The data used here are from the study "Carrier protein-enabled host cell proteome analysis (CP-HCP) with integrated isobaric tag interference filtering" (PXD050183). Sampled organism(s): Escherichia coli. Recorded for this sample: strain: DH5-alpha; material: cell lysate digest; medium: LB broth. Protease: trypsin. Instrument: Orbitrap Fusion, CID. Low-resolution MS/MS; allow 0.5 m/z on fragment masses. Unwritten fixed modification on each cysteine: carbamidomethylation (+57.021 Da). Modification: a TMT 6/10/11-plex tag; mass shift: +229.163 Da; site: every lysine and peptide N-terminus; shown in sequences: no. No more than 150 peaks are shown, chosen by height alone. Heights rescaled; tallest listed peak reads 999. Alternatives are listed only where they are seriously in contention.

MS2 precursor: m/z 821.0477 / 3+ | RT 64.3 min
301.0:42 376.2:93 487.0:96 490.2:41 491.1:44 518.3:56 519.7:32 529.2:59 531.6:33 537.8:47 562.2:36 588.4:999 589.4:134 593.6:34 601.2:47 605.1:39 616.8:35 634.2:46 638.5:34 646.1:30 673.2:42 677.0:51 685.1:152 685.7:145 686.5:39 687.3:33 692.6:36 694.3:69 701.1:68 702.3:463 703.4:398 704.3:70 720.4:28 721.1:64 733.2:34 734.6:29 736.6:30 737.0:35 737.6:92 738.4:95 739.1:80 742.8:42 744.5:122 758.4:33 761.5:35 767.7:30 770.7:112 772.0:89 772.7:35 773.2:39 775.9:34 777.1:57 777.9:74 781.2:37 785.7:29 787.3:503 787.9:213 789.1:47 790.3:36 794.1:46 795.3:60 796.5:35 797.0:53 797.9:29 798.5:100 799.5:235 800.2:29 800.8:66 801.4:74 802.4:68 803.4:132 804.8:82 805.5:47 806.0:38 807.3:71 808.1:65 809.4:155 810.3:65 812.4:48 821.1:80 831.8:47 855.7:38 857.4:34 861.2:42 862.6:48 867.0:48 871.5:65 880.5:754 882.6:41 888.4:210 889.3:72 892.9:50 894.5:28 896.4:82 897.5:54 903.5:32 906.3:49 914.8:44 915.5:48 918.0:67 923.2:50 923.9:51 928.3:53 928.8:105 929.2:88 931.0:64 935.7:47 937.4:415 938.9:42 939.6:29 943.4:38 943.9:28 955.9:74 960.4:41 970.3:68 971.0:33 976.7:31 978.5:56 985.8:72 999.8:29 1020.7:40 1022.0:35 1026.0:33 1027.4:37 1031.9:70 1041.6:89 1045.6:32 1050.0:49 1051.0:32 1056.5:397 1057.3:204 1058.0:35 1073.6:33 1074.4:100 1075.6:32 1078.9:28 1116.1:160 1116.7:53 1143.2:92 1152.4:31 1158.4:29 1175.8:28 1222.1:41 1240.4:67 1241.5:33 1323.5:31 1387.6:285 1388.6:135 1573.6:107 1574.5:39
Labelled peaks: 376.2 (y1 +K) | 588.4 (y3 +PD) | 702.3 (y4 +N) | 888.4 (y5 +W) | 1074.4 (y6 +W) | 809.4 (b5) | 896.4 (b6 +S) | 1056.5 (b7 +C) | 1240.4 (b9 +PS) | 1387.6 (b10 +F) | 1573.6 (b11 +W) | 787.3 (b11++) | 880.5 (b12++ +W) | 937.4 (b13++ +N) | 589.4 (y3 iso1) | 810.3 (b5 iso1) | 889.3 (y5 iso1) | 897.5 (b6 iso1) | 1057.3 (b7 iso1) | 1075.6 (y6 iso1) | 1241.5 (b9 iso1) | 1388.6 (b10 iso1) | 1574.5 (b11 iso1)
First choice: ACCSTSCPSFWWNPDK
Confidence: 99%
Mods: only the fixed ones | Molecular formula: C102[13C]8H159N25[15N]2O31S3 | Calculated monoisotopic mass: 2460.1067 Da | Cleavages seen: 9 of 15 | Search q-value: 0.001 | Source protein: Succinate dehydrogenase iron-sulfur subunit (sdhB, P07014) | Residues: 153-168 | Organism: Escherichia coli | Specificity: one end was not made by the enzyme